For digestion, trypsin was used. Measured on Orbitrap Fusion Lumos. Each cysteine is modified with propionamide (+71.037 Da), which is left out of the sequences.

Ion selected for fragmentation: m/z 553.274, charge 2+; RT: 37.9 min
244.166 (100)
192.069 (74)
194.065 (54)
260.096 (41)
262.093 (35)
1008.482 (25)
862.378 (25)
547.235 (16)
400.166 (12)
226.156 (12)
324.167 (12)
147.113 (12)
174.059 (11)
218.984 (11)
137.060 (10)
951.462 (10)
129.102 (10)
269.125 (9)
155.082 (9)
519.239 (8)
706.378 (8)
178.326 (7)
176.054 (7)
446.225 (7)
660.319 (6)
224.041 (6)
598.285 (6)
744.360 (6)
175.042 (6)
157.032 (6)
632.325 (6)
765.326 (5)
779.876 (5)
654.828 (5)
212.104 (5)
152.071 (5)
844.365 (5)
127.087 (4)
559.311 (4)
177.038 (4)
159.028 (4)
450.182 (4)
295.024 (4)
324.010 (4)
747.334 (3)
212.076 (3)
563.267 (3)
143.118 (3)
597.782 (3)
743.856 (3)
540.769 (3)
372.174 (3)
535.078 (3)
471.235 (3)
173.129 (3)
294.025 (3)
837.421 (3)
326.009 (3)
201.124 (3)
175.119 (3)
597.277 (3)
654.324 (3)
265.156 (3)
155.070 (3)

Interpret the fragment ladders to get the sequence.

The precursor has m/z 553.274 and charge 2+, which gives a neutral mass of 1104.533 Da.

y series from the C-terminal end, starting value H2O + H+ (19.018):
y1 147.113: +128.095 = K
y2 244.166: +97.053 = P
y4 446.225: +202.059 = a gap that could be A + M, or D + S
y5 559.311: +113.086 = L/I
y6 706.378: +147.067 = F
y7 837.421: +131.043 = M
y ion 951.462: +114.041 = a mass that would fit N, or G + G
y ion 1008.482: +57.020 = G
How far from the last y ion to MH+? 97.06 = P

b fragments, read from the N-terminus, starting with one proton (1.007):
b2 155.082: +154.075 = a gap that could be G + P
b3 212.104: +57.022 = G
b4 269.125: +57.021 = G
b5 400.166: +131.041 = M
b6 547.235: +147.069 = F
b7 660.319: +113.084 = L/I
b9 862.378: +202.059 = a gap that could be A + M, or D + S
Delta (MH+ - H2O - last b): 225.15 = a gap that could be K + P

Putting the steps together: PGGGMFL[202.059 Da]PK. This is not a full sequence. L is written for L/I.

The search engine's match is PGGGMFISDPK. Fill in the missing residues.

- SD: calculated 202.059, observed 202.059
Calculated mass 1104.527 Da; observed 1104.533 Da.

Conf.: secure, 99%
Assigned peaks: 127.087 a2, 129.102 y1-H2O, 147.113 y1, 155.082 b2, 212.104 b3, 226.156 y2-H2O, 244.166 y2, 269.125 b4, 400.166 b5, 446.225 y4, 519.239 a6, 547.235 b6, 559.311 y5, 632.325 a7, 660.319 b7, 706.378 y6, 837.421 y7, 844.365 b9-H2O, 862.378 b9, 951.462 y9, 1008.482 y10